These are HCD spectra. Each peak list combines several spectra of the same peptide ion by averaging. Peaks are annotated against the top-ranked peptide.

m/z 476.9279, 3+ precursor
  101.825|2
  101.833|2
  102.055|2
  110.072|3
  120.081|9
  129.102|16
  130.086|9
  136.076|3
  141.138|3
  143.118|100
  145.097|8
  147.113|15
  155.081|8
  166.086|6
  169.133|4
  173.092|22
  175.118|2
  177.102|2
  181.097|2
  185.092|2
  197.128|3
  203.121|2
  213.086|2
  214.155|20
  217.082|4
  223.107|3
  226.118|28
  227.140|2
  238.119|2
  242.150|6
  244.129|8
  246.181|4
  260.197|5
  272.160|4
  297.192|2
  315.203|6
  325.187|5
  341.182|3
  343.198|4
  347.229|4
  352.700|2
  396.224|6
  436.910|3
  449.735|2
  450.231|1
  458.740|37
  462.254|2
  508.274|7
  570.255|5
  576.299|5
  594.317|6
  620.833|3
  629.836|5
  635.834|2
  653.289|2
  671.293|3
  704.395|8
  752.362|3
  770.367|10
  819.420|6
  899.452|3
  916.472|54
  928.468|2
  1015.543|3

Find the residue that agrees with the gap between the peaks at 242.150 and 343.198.
Taking the difference yields 101.048, in agreement with threonine (T), residue mass 101.048.

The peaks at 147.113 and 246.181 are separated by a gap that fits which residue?
A residue mass of 99.068, that of valine (V), matches the observed gap of 99.068.

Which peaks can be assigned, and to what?
- 147.11: y(1) +K
- 246.18: y(2) +V
- 347.23: y(3) +T
- 462.25: y(4) +D
- 576.30: y(5) +N
- 704.40: y(6) +K
- 352.70: y(6)^2+
- 819.42: y(7) +D
- 916.47: y(8) +P
- 458.74: y(8)^2+
- 1015.54: y(9) +V
- 508.27: y(9)^2+
- 594.32: y(11)^2+ +TA
- 629.84: y(12)^2+ +A
- 242.15: b(2) +(cam)-IA
- 343.20: b(3) +T
- 129.10: y(1)-18
- 130.09: y(1)-17
- 899.45: y(8)-17
- 449.74: y(8)-18^2+
- 450.23: y(8)-17^2+
- 620.83: y(12)-18^2+
- 325.19: b(3)-18
- 396.22: b(4)-18
- 143.12: a(1)
- 214.16: a(2)
- 315.20: a(3)
- 145.10: internal AT-28
- 155.08: internal AT-18
- 169.13: internal VP-28
- 173.09: internal AT
- 185.09: internal PD-28
- 197.13: internal VP
- 213.09: internal PD
- 217.08: internal DT
- 244.13: internal DK
- 272.16: internal TAV
- 341.18: internal PDK
- 570.26: internal PDKND
- 671.29: internal PDKNDT

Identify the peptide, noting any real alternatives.
1. (cam)-IATAVPDKNDTVK, probability 0.99